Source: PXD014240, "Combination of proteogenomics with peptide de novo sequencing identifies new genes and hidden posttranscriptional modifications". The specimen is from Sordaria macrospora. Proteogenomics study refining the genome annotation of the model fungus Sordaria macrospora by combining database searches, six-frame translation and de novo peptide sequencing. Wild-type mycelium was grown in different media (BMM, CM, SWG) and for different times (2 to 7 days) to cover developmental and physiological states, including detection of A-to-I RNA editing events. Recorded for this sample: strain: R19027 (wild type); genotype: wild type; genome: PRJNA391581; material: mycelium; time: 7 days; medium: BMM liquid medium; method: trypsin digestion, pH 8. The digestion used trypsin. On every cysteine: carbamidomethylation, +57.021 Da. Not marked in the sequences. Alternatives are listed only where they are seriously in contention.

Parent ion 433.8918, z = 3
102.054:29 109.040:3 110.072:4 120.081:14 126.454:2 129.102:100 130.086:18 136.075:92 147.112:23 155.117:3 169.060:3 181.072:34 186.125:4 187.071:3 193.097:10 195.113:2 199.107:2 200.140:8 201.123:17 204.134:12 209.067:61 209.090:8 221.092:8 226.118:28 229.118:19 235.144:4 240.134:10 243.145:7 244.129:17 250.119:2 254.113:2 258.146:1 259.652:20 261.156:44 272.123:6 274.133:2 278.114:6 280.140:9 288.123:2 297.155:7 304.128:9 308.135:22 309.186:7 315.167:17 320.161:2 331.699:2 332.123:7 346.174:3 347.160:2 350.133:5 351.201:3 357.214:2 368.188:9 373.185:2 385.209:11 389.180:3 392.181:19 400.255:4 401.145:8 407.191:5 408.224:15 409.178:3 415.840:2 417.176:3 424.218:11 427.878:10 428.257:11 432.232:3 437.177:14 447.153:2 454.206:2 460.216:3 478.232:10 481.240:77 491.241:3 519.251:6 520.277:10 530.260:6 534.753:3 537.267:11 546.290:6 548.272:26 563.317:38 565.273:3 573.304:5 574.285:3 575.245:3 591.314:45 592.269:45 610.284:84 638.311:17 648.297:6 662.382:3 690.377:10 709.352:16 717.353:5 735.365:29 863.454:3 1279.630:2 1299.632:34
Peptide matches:
  AKDLYVEGYNK: very strong, 99%
Mods: none
Elemental formula: C59H90N14O19
Precursor mass error: +2.2 ppm
Matched intensity: 54%
Bonds covered: 8 of 10
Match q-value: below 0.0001
Protein match: Cytochrome P450 monooxygenase (SMACR_07675, A0A8S8ZVN8)
Taxon: Sordaria macrospora
Order taken from the database: A1-K2, L4-Y5
What each peak is:
147.112,y1
261.156,y2
424.218,y3
481.240,y4
610.284,y5
709.352,y6
200.140,b2
315.167,b3
591.314,b5
690.377,b6
129.102,y1-H2O
130.086,y1-NH3
243.145,y2-H2O
244.129,y2-NH3
407.191,y3-NH3
592.269,y5-H2O
346.174,y6-H2O^2
297.155,b3-H2O
573.304,b5-H2O
574.285,b5-NH3
563.317,a5
332.123,internal EGY-H2O
350.133,internal EGY
357.214,internal KDL
392.181,internal DLY
520.277,internal KDLY
102.054,immonium E
136.075,immonium Y